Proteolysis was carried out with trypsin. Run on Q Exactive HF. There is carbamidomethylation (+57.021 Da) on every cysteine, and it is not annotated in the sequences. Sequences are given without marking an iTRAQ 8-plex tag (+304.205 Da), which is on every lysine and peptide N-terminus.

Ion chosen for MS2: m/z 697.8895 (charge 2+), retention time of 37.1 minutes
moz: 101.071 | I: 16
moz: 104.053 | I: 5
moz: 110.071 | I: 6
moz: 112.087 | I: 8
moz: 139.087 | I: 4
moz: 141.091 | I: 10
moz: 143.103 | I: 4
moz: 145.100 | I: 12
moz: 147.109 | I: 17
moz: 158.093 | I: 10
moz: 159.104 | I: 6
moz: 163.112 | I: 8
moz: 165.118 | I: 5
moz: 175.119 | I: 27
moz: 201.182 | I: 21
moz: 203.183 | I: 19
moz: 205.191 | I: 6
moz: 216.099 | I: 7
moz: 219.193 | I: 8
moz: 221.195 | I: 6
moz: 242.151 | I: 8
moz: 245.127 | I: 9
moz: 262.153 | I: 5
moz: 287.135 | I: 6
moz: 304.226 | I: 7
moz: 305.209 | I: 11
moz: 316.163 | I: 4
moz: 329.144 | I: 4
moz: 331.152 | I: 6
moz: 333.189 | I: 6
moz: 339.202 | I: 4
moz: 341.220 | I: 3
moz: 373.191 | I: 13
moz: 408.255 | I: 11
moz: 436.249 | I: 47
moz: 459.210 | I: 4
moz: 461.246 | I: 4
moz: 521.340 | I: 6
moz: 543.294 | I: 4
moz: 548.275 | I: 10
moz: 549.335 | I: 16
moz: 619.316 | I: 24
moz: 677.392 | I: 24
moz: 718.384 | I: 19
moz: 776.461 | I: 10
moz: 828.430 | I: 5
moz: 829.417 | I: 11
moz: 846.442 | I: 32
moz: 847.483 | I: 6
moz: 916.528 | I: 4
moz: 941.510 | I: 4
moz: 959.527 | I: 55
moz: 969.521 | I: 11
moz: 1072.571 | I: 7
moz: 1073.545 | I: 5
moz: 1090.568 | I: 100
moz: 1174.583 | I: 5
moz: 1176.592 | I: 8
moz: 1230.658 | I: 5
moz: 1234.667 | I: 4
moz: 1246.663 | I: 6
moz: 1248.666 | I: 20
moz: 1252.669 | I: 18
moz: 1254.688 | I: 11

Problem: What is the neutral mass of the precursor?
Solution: Result 1393.764 Da; calc: (m/z − 1.00728) × 2.

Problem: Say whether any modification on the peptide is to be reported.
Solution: No reportable modification.

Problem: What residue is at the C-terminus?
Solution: R (arginine).

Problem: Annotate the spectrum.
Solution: 959.53 y9 | 436.25 b1 | 846.44 y8 | 175.12 y1 | 619.32 y6 | 677.39 b3 | 718.38 y7 | 101.07 immonium Q | 549.34 b2 | 829.42 y8-NH3 | 408.26 a1 | 548.28 y5 | 776.46 b4 | 158.09 y1-NH3 | 245.13 y2-NH3 | 242.15 internal LQ | 112.09 immonium R-NH3 | 216.10 internal SQ | 287.14 internal ASQ | 333.19 y3 | 521.34 a2 | 828.43 y8-H2O | 262.15 y2 | 104.05 immonium M | 316.16 y3-NH3 | 916.53 b6-H2O | 941.51 y9-H2O | 461.25 y4 | 341.22 internal LQV

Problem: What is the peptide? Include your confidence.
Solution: MLQVASQASR
Confidence in the match: 0.99
Other possibilities: -

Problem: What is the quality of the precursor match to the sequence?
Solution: Referenced to the computed m/z of 697.8900, the error is -0.7 ppm.

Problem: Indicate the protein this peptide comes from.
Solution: WW domain binding protein 2 (WBP2, A0A452G3K8), residues 126 to 135.

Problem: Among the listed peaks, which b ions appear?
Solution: b1, b2, b3 and b4.